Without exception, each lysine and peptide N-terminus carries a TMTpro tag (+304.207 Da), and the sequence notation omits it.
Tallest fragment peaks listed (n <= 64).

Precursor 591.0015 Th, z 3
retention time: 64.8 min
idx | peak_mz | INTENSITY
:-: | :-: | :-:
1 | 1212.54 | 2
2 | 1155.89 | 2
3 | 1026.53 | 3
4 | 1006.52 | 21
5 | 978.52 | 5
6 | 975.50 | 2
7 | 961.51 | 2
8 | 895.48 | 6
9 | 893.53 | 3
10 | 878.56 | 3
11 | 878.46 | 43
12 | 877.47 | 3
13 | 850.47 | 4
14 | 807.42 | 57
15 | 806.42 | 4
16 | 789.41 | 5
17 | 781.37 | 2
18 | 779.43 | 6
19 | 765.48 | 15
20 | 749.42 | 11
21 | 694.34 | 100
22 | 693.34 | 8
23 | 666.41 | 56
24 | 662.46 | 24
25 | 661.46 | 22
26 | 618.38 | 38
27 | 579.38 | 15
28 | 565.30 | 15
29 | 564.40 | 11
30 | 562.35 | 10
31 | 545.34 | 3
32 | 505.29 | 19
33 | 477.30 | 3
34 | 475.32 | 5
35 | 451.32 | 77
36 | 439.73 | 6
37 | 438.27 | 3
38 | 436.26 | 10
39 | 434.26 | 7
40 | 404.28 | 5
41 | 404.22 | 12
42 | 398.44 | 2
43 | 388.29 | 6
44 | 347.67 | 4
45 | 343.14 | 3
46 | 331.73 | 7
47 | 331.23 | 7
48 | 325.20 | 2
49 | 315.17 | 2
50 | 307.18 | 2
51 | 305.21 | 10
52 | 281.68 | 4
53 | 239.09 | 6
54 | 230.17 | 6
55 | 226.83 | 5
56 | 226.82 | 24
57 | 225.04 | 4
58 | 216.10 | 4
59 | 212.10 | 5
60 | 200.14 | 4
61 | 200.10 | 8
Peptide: MQ(deam)ELAQVSQK (confidence 0.99)
Elemental formula: C64[13C]14H133N15[15N]4O24S; Precursor error: -0.9 ppm; Explained intensity: 62%; Backbone bonds with an ion: 9 of 9; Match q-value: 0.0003; Measured neutral mass: 1769.983 Da
Assigned peaks:
694.34 b3
451.32 y1
807.42 b4
666.41 y3
878.46 b5
1006.52 b6
579.38 y2
765.48 y4
565.30 b2
436.26 b1
305.21 tag ion
562.35 y2-17
200.10 AQ internal
779.43 a4
978.52 a6
789.41 b4-18
281.68 y2-17^2
850.47 a5
216.10 SQ internal
438.27 y5-18^2
893.53 y5
325.20 y3-17^2
315.17 QVS internal

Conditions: Digest: trypsin. The data come from Orbitrap Fusion Lumos.